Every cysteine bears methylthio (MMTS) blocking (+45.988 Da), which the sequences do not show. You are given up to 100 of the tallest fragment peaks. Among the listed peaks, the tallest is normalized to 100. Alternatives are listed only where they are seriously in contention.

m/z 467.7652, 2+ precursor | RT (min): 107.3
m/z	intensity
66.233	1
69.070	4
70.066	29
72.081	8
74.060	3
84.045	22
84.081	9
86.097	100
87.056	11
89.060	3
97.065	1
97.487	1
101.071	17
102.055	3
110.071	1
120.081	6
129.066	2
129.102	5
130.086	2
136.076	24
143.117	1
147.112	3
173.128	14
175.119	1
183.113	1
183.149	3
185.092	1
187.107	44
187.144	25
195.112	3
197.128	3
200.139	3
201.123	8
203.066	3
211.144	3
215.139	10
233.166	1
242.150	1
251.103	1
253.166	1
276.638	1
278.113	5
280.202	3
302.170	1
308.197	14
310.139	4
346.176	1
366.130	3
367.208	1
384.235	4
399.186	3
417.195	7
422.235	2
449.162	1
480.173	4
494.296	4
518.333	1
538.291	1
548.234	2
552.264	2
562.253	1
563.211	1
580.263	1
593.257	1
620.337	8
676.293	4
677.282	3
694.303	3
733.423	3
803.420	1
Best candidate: ETPLPPIPA
Reliability: 0.85
Lower-ranked matches: none
Mods: none | Chemical formula: C44H71N9O13 | Precursor error: -1.4 ppm | Bonds covered: 3 of 8 | Organism: Saccharomyces cerevisiae | Stretches of unproven order: E1-L4, P6-I7, P8-A9
Annotated peaks: L/I immonium 86.097 | y2 187.107 | P immonium 70.066 | E-H2O immonium 84.045 | internal-PLP 308.197 | b3-H2O 310.139 | y5 494.296 | T immonium 74.060 | a1 102.055 | internal-PLPPI 518.333 | b5 538.291

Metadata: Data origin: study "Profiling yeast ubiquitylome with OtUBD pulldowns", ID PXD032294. The material is from Saccharomyces cerevisiae. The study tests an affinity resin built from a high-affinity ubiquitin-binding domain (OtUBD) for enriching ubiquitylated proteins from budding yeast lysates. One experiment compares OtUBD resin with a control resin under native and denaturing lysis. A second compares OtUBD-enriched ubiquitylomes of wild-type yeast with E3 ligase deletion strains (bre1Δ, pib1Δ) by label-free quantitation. The sample: material: whole cell lysate, affinity pulldown eluate; medium: YPD; time: mid-exponential phase. Digest: trypsin. Measured on Q Exactive.